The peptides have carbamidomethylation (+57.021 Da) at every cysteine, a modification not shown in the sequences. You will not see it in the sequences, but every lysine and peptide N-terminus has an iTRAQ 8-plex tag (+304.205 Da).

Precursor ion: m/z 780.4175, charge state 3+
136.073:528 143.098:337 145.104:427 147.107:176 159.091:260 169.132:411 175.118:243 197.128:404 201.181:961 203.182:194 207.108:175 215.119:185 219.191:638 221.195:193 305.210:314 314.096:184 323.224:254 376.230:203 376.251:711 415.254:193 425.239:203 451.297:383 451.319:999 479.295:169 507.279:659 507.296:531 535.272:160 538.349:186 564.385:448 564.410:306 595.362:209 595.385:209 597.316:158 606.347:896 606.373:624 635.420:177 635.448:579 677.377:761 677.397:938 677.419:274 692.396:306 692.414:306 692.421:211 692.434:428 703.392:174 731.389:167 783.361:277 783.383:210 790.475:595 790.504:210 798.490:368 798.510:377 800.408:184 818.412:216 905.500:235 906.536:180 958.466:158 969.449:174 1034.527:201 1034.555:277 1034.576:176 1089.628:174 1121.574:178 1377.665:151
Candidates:
  AMVAIDESEGSFYALK | 99%
Calculated monoisotopic mass: 2338.2340 Da
Precursor error: -1.4 ppm
Explained intensity: 34%
Backbone bonds with an ion: 13 of 15
Neutral mass: 2338.231 Da
Residues whose order the peaks leave open: G10-F12
Explained peaks: 451.32 y1, 564.41 y2, 635.45 y3, 798.51 y4, 1089.63 y7, 376.25 b1, 507.30 b2, 606.35 b3, 677.40 b4, 790.48 b5, 905.50 b6, 1034.56 b7, 1121.57 b8, 479.30 a2, 136.07 immonium Y

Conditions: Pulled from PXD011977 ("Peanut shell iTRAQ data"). Organism(s): Arachis hypogaea. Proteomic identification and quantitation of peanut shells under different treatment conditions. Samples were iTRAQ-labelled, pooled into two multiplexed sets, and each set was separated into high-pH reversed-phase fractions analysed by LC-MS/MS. Sample details: run type: fraction series; material: shell; extract: high-pH reversed-phase peptide fraction; itraq channels: mixed treatment conditions. Proteolytic enzyme: trypsin. Measured on TripleTOF 5600.